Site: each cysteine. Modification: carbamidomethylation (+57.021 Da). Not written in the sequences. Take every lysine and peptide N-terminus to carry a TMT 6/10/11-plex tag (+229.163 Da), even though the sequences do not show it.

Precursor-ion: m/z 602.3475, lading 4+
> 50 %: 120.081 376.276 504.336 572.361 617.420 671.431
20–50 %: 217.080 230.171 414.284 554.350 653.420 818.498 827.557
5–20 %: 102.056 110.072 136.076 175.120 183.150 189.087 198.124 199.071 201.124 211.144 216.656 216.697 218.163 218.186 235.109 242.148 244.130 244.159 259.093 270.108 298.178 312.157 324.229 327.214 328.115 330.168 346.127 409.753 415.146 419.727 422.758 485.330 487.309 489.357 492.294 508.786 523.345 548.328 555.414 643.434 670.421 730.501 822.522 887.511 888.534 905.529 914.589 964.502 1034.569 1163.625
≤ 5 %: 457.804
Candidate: ALASVFSEESELSPLLQK (0.99)
Modified residues: only the fixed ones; Chemical formula: C103[13C]8H182N22[15N]2O34; Theoretical neutral mass: 2405.3459 Da; Mass error: +6.2 ppm; Matched intensity: 81%; Bonds covered: 13 of 17; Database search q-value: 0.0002; Observed mass: 2405.361 Da; Residues whose order the peaks leave open: A1-A3, S10-L12
Peaks accounted for: Imm-E (102.056), Imm-F (120.081), int PL-CO (183.150), int SE-CO (189.087), int SE-H2O (199.071), int LS (201.124), int PL (211.144), int SE (217.080), whole tag (230.171), int FS (235.109), int LQ (242.148), y2-NH3^2 (244.159), int EE (259.093), int LSP (298.178), int SEL-H2O (312.157), int PLL (324.229), int SEE-H2O (328.115), int SEL (330.168), int SEE (346.127), y1 (376.276), y6^2 (457.804), b3 (485.330), y2-NH3 (487.309), y2 (504.336), b4-H2O (554.350), b4 (572.361), y3 (617.420), a5 (643.434), b5-H2O (653.420), b5 (671.431), y4 (730.501), b6 (818.498), y5 (827.557), b7-H2O (887.511), b7 (905.529), y6 (914.589), b8 (1034.569), b9 (1163.625)

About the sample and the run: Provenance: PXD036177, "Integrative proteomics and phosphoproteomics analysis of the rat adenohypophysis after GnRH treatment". Derived from Rattus norvegicus. Conditions of this sample: material: adenohypophysis; multiplexed conditions: negative control and GnRH (gonadorelin) treated. The peptides result from digestion with trypsin. MS/MS on Q Exactive HF, fragmentation by HCD.